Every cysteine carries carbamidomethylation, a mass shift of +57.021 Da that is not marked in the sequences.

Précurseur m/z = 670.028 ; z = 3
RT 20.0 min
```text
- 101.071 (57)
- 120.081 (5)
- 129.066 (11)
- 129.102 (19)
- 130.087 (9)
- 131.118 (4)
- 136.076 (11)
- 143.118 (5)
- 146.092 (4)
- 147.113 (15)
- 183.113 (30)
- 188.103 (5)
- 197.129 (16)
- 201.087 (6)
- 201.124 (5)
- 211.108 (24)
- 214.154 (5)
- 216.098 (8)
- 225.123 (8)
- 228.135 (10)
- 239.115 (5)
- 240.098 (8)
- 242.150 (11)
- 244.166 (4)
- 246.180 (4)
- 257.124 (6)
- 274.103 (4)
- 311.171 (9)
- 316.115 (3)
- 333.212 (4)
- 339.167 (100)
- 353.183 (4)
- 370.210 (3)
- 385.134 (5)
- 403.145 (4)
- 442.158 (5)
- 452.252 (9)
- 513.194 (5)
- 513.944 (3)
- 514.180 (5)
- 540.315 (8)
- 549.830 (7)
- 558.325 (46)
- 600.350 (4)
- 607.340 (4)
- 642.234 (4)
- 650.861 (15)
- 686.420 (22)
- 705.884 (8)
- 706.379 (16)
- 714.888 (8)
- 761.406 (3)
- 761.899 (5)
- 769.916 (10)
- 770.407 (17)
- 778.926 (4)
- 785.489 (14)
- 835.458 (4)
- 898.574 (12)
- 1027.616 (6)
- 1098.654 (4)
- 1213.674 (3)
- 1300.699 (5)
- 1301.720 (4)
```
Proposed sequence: (pyro)-QVQLQQSDAELVKPGASVK
Probability: 99%
Mods: cyclisation to pyroglutamate on the N-terminus | Calculated mass: 2007.0637 Da | Intensity explained: 81% | Cleavages seen: 15 of 18 | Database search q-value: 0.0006 | Order not fixed by the main ion series: Q1-V2, P14-A16
Peaks accounted for: y1 = 147.113, y2 = 246.180, y3 = 333.212, y6 = 558.325, y7 = 686.420, y8 = 785.489, y9 = 898.574, y10 = 1027.616, y11 = 1098.654, y11²⁺ = 549.830, y12 = 1213.674, y12²⁺ = 607.340, y13²⁺ = 650.861, y14²⁺ = 714.888, y15²⁺ = 778.926, y16²⁺ = 835.458, b2 = 211.108, b3 = 339.167, b4 = 452.252, y1-H2O = 129.102, y1-NH3 = 130.087, y6-H2O = 540.315, y14-H2O²⁺ = 705.884, y14-NH3²⁺ = 706.379, y15-H2O²⁺ = 769.916, y15-NH3²⁺ = 770.407, a2 = 183.113, a3 = 311.171, int. GA = 129.066, int. QS-CO = 188.103, int. AE = 201.087, int. QL-CO = 214.154, int. QS = 216.098, int. VQ = 228.135, int. QL = 242.150, int. QQ = 257.124, int. SDA = 274.103, int. DAE = 316.115, int. QLQ = 370.210, int. SDAE = 403.145, Q immonium = 101.071

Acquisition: The proteins had been digested by trypsin. Mass spectrometer Q Exactive HF, fragmentation HCD.